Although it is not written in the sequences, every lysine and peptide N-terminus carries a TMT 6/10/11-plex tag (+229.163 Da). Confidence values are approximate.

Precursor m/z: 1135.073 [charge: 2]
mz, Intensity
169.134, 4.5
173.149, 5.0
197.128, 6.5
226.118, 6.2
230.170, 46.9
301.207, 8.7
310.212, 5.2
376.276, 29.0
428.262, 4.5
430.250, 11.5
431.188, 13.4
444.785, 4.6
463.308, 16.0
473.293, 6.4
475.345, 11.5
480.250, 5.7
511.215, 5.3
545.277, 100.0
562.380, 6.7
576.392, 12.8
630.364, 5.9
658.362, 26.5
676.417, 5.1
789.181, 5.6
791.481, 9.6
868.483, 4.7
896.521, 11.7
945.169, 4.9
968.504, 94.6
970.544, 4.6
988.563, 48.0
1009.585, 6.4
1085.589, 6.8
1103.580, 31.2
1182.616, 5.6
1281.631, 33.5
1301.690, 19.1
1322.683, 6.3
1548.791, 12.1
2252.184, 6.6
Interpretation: AEDIPQM[+15.9949]DDAFSQTVK [99%]
Mods: oxidation on M7
Molecular formula: C92[13C]8H159N21[15N]2O34S
Theoretical neutral mass: 2268.1350 Da
Explained intensity: 42%
Bonds covered: 9 of 15
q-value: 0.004
Species: Canis lupus
Stretches of unproven order: P5-D9, A10-F11, S12-Q13
Fragment matches: 230.170 is cleaved tag, 301.207 is b(1), 376.276 is y(1), 430.250 is b(2), 475.345 is y(2), 545.277 is b(3), 576.392 is y(3), 630.364 is a(4), 658.362 is b(4), 791.481 is y(5), 1009.585 is y(7), 1322.683 is y(10)-CH4SO

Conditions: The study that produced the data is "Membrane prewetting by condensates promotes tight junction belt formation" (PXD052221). Source species: Canis lupus familiaris. Time-resolved APEX2 proximity proteomics of ZO-1 in MDCK-II cells after a calcium switch, to follow how tight junction composition changes during belt assembly. Samples are compared with the calcium-depleted state (time zero) using TMT10plex labelling. Conditions of this sample: strain: MDCK-II. Proteins were digested with trypsin. MS instrument: Orbitrap Fusion Lumos.